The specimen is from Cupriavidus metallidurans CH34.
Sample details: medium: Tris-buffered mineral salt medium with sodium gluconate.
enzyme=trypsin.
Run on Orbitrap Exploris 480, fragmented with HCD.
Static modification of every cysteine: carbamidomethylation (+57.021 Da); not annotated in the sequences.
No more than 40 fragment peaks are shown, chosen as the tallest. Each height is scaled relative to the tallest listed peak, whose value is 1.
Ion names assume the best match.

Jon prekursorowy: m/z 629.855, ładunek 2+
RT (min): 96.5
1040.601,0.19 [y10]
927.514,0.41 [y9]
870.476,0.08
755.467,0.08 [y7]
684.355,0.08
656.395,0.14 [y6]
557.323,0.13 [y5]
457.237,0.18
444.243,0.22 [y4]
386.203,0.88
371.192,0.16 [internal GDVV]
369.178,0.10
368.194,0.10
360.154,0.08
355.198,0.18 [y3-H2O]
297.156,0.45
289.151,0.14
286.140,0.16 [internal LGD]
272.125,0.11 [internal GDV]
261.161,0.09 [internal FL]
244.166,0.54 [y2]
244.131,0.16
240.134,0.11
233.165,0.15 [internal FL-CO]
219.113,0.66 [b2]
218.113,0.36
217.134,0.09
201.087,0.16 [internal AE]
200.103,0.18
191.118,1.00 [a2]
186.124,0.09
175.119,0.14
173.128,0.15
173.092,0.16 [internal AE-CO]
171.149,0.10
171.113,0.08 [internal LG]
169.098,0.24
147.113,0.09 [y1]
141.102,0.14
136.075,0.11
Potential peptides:
1. AFLGDVVIAEPK - 99%
Monoisotopic mass: 1257.6969 Da
Share of listed intensity explained: 54%
Taxon: Cupriavidus metallidurans
Observed mass: 1257.695 Da
Cleavage: one end was not made by the enzyme